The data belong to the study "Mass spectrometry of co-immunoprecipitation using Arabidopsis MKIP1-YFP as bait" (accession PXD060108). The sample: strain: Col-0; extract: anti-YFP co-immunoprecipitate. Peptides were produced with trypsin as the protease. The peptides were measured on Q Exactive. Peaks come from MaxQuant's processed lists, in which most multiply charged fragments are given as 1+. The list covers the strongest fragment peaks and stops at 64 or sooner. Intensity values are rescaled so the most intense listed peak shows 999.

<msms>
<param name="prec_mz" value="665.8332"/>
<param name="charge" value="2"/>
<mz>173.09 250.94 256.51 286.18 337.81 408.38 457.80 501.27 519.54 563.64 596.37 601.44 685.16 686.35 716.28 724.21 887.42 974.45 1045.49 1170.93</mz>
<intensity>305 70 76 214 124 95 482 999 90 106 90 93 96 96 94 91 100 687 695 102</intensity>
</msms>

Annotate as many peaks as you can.
- b2, 173.09
- b3, 286.18
- y4, 501.27
- y6, 686.35
- y8, 887.42
- y9, 974.45
- y10, 1045.49

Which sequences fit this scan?
TALASNSANPQEK, 0.99

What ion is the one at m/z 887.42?
Assignment for m/z 887.42: y8, i.e. the last 8 residues (NSANPQEK), charge 1+.

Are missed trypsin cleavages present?
Count: 0.